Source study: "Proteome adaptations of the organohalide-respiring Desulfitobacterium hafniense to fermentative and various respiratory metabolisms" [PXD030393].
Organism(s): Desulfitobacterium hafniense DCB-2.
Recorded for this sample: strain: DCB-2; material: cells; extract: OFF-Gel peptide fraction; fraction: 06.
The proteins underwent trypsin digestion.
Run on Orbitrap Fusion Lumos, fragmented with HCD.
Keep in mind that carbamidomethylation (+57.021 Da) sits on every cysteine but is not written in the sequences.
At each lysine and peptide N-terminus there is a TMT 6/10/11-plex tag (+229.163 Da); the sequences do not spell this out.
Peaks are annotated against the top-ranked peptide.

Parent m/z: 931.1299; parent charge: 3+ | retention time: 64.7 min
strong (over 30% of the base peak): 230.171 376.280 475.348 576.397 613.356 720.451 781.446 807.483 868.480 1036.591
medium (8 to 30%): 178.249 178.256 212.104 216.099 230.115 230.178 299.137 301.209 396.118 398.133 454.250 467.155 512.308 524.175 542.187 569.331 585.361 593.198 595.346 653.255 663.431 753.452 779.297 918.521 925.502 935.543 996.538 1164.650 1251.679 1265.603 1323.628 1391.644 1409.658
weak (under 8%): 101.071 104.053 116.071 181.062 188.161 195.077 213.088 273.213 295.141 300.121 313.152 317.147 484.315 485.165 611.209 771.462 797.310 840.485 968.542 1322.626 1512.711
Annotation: 376.280 [y_1 +K]; 475.348 [y_2 +V]; 576.397 [y_3 +T]; 663.431 [y_4 +S]; 720.451 [y_5 +G]; 807.483 [y_6 +S]; 935.543 [y_7 +Q]; 1036.591 [y_8 +T]; 1164.650 [y_9 +Q]; 1251.679 [y_10 +S]; 301.209 [b_1 +A]; 512.308 [b_3 +PN]; 613.356 [b_4 +T]; 781.446 [b_6 +PA]; 868.480 [b_7 +S]; 925.502 [b_8 +G]; 996.538 [b_9 +A]; 1265.603 [b_12 +N[-17.0265]GD]; 1322.626 [b_13 +G]; 1409.658 [b_14 +S]; 918.521 [y_7-NH3]; 595.346 [b_4-H2O]; 1391.644 [b_14-H2O]; 273.213 [a_1]; 484.315 [a_3]; 585.361 [a_4]; 753.452 [a_6]; 840.485 [a_7]; 968.542 [a_9]; 212.104 [int PN]; 216.099 [int NT]; 230.115 [int QT]; 295.141 [int PNT-H2O]; 299.137 [int SQT-H2O]; 313.152 [int PNT]; 317.147 [int SQT]; 101.071 [imm. Q]; 104.053 [imm. M]; 230.171 [intact tag]; 1323.628 [b_13 isotope]
First choice: APNTPASGAN[-17.0265]GDGSMSQTQSGSTVK (70%)
Precursor neutral mass: 2790.368 Da